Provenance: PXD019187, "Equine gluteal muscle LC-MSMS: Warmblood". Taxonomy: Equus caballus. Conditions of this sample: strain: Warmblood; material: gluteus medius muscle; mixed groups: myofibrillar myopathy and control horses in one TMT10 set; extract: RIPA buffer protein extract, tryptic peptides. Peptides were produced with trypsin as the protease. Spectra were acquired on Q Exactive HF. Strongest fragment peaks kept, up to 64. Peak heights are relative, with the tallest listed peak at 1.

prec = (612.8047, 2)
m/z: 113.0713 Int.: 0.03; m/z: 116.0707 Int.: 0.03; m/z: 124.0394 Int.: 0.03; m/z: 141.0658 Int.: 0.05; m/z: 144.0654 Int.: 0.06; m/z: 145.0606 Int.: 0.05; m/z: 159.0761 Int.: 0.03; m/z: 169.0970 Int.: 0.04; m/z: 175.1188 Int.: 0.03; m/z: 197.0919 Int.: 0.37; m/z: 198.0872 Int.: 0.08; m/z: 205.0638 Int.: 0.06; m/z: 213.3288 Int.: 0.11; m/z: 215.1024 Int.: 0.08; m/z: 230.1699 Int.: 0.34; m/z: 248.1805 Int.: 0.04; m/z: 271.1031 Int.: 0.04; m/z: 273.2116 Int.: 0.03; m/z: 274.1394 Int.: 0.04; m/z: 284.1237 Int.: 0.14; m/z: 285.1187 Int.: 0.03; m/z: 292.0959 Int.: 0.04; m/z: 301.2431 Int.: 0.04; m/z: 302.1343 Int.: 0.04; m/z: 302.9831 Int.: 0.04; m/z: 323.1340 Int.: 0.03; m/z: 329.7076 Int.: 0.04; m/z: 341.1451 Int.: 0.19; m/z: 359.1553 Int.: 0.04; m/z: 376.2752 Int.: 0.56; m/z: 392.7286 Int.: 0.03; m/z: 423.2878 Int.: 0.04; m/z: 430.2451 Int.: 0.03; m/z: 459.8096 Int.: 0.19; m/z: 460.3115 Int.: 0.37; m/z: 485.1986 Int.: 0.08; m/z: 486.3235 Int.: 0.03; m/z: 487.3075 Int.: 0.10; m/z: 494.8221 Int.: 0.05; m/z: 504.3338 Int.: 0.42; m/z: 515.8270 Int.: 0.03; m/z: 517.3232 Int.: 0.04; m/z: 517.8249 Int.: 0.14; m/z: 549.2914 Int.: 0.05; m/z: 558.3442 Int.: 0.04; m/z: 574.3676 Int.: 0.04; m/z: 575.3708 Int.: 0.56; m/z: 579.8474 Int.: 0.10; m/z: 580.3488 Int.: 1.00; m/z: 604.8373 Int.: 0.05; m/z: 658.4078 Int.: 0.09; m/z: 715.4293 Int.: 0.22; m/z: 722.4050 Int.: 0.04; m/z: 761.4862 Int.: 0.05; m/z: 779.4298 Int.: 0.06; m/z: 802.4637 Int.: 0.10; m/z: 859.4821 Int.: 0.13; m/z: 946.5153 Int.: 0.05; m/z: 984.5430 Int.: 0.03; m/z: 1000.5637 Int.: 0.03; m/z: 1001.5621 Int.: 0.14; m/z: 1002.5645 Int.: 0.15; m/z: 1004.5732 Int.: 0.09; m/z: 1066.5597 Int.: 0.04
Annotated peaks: a(1) at 116.0707; b(1) at 144.0654; b(2)-H2O at 197.0919; b(2) at 215.1024; cleaved tag at 230.1699; a(3) at 274.1394; b(3)-H2O at 284.1237; int. SGM[+15.9949] at 292.0959; b(3) at 302.1343; b(4)-H2O at 341.1451; b(4) at 359.1553; y(1) at 376.2752; b(6)-H2O at 485.1986; y(2)-H2O at 486.3235; y(2)-NH3 at 487.3075; y(2) at 504.3338; y(3)-NH3 at 558.3442; y(3) at 575.3708; y(4)-CH4SO at 658.4078; y(5)-CH4SO at 715.4293; y(4) at 722.4050; y(5) at 779.4298; y(6)-CH4SO at 802.4637; y(7)-CH4SO at 859.4821; y(8)-CH4SO at 946.5153
Sequence: [+42.0106]-TASGSGM[+15.9949]AQK[+229.1629] (very strong, 99%)
Chemical formula: C46[13C]4H86N13[15N]O19S
Theoretical neutral mass: 1223.6019 Da
Mass error: -5.7 ppm
Intensity explained: 52%
Precursor neutral mass: 1223.595 Da